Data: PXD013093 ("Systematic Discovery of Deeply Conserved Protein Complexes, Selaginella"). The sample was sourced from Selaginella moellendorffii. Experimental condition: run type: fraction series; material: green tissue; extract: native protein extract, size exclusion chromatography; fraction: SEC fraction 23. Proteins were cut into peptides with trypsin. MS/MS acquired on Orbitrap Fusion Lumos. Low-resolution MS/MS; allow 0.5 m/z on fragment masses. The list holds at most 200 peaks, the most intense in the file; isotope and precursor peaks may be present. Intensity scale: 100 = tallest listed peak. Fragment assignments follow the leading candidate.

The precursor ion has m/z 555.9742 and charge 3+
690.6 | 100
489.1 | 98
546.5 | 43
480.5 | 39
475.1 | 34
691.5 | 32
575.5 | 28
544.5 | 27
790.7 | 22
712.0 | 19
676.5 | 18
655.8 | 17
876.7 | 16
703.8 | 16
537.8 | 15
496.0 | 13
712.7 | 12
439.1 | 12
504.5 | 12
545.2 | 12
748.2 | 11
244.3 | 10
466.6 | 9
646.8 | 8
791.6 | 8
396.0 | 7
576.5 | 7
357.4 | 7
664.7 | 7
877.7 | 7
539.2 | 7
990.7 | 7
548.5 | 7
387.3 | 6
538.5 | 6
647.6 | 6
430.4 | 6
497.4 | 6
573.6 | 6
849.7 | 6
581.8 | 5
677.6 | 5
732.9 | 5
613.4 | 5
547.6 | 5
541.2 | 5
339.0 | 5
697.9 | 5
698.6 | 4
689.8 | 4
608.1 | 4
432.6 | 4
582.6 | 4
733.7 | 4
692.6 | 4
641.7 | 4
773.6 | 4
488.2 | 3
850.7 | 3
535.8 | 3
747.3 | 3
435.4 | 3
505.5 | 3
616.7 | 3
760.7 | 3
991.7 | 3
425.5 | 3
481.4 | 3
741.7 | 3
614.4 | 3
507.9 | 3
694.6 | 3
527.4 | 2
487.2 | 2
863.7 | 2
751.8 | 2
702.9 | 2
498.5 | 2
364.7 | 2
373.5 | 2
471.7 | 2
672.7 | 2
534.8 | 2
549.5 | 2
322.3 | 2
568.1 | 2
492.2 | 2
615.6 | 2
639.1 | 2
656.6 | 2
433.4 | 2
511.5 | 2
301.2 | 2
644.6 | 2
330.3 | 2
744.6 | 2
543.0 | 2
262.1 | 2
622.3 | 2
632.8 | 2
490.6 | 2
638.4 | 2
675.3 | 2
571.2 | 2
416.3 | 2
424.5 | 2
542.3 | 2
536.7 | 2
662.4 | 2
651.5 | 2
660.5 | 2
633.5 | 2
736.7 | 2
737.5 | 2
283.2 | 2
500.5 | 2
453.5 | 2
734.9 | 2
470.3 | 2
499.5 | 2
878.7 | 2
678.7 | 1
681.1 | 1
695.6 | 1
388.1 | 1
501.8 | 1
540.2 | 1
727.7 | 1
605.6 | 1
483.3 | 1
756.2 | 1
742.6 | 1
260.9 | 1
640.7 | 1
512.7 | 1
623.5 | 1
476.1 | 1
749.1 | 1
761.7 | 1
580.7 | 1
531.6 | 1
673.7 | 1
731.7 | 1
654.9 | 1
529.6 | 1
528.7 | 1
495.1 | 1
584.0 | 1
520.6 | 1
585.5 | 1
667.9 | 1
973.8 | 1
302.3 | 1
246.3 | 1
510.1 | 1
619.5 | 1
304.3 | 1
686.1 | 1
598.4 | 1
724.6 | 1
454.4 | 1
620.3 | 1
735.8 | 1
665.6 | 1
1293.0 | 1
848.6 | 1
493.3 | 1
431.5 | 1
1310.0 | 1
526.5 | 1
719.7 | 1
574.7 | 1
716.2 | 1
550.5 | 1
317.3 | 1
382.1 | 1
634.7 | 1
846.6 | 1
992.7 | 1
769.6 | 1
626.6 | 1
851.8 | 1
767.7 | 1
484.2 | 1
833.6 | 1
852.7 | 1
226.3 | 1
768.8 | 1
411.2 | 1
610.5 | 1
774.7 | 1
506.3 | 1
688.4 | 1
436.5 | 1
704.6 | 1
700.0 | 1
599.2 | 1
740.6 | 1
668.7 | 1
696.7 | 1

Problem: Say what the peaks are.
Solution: y2 (244.3); b3 (322.3); y3 (357.4); b7^2 (396.0); b4 (435.4); b4+i (436.5); y7^2 (439.1); b8^2 (489.1); y8^2 (496.0); y4 (504.5); y4+i (505.5); b9^2 (546.5); b5 (548.5); b5+i (549.5); y5 (575.5); y5+i (576.5); b11^2 (655.8); b6 (676.5); b6+i (677.6); y6 (690.6); y6+i (691.5); b12^2 (712.0); y12^2 (741.7); b13^2 (760.7); b7 (790.7); b7+i (791.6); y7 (876.7); y7+i (877.7); y8 (990.7); y8+i (991.7)

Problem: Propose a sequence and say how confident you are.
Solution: AIHILQNWDAFLPK, probability 0.99

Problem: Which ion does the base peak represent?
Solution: At m/z 690.6 the ion is y6, which denotes the last 6 residues (DAFLPK), charge 1+.

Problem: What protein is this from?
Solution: glutamate synthase (ferredoxin) (SELMODRAFT_155359, D8SHF8), residues 1454 to 1467; the same sequence is also encoded elsewhere (other genes: 1).